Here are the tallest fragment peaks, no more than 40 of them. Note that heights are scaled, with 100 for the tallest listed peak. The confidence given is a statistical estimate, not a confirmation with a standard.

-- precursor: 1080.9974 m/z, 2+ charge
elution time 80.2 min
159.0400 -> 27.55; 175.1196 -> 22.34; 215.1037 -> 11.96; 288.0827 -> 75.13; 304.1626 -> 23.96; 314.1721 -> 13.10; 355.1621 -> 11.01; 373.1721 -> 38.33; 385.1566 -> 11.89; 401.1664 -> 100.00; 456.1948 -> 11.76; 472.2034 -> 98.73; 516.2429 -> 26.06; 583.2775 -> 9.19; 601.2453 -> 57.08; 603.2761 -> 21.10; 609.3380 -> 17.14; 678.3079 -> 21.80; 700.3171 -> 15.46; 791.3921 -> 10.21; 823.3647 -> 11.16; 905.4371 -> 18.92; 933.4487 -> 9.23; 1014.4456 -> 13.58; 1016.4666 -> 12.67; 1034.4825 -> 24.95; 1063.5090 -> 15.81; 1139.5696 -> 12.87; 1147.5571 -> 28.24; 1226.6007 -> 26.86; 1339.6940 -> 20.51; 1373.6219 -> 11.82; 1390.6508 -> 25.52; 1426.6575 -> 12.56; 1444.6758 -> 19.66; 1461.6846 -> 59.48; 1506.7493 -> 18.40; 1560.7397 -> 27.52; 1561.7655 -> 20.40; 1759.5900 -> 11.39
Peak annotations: 175.1196 = y(1) +R, 304.1626 = y(2) +E, 678.3079 = y(6), 791.3921 = y(7) +L, 905.4371 = y(8) +N, 1034.4825 = y(9) +E, 1147.5571 = y(10) +I, 1390.6508 = y(12) +NE, 1461.6846 = y(13) +A, 1560.7397 = y(14) +V, 159.0400 = b(1) +[+43.0058]-D, 288.0827 = b(2) +E, 401.1664 = b(3) +I, 472.2034 = b(4) +A, 601.2453 = b(5) +E, 700.3171 = b(6) +V, 1014.4456 = b(9) +ANE, 516.2429 = y(4)-H2O, 603.2761 = y(5)-H2O, 1016.4666 = y(9)-H2O, 1373.6219 = y(12)-NH3, 1444.6758 = y(13)-NH3, 373.1721 = a(3), 314.1721 = int(EIA)
Peptide call: [+43.0058]-DEIAEVANEIENLGSTEER
Confidence in the match: 99%
PTMs: carbamylation on the N-terminus | Theoretical neutral mass: 2159.9819 Da | Precursor mass error: -0.7 ppm | Explained intensity: 77% | Organism: Homo sapiens | Order not shown by the fragments: N8-E9, G14-E17

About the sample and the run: Sample source (organism): Homo sapiens. Recorded for this sample: clinical group: histologically normal; time: adult; material: CD4+ T cells; extract: basic reversed-phase peptide fractionation; method: basic reversed-phase fractionation, LTQ Orbitrap Elite; fraction: 22. The protein sample was treated with trypsin for digestion. Fragmentation was carried out by HCD.